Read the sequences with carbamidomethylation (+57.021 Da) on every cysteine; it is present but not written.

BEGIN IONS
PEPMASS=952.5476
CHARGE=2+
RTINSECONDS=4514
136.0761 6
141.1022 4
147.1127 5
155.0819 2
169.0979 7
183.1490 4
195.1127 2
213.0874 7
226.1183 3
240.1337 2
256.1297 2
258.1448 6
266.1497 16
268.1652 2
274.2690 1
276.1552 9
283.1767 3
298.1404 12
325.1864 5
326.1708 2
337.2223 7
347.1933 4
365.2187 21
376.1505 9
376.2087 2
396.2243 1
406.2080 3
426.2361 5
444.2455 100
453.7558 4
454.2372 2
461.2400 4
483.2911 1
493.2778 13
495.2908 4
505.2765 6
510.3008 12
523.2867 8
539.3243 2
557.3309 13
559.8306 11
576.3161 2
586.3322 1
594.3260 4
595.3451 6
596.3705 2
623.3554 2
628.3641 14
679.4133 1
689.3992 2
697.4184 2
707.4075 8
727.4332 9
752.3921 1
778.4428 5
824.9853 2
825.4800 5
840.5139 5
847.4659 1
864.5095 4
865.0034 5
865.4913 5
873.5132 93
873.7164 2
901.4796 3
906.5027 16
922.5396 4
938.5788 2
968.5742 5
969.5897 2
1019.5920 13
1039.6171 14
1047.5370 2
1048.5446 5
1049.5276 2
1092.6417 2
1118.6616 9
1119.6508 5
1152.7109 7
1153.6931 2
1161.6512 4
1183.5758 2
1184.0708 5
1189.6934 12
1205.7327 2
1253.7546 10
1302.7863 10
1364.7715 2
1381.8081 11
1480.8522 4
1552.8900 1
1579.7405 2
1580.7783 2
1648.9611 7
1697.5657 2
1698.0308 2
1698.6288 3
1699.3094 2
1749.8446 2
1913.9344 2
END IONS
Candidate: SAPPAVQTLAQIVALPAEK
Confidence: 0.99
Elemental formula: C86H146N22O26 | Cleavages seen: 16 of 18 | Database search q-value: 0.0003 | Protein: Transcription factor BTF3 (uncNacbeta, Q9VPR2) | Residues: 362-380 | Protein's organism: Drosophila melanogaster | Measured neutral mass: 1903.081 Da | Stretches of unproven order: S1-A2, P4-A5
Matched peaks:
mz,ion
141.1022,internal AP-CO
147.1127,y1
169.0979,internal AP
195.1127,internal PP
256.1297,b3
258.1448,y2-H2O
266.1497,internal APP
268.1652,internal PAV
276.1552,y2
298.1404,internal PAE
347.1933,y3
365.2187,internal PPAV
396.2243,internal PAVQ
406.2080,b5-H2O
426.2361,y4-H2O
444.2455,y4
493.2778,internal PPAVQ
495.2908,a6
505.2765,b6-H2O
523.2867,b6
539.3243,y5-H2O
557.3309,y5
594.3260,internal PPAVQT
628.3641,y6
727.4332,y7
752.3921,b8
824.9853,y16 2+
840.5139,y8
847.4659,b9-H2O
864.5095,y17-H2O 2+
865.0034,y17-NH3 2+
873.5132,y17 2+
968.5742,y9
1039.6171,y10
1047.5370,b11-NH3
1152.7109,y11
1253.7546,y12
1364.7715,y13-NH3
1381.8081,y13
1480.8522,y14
1648.9611,y16

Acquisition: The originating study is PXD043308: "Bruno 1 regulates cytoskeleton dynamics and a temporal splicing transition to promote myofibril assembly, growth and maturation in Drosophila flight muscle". This one is from Drosophila melanogaster. Conditions of this sample: material: flight muscle. Protease for the digest: trypsin. MS2 spectra: HCD, acquired on Q Exactive HF.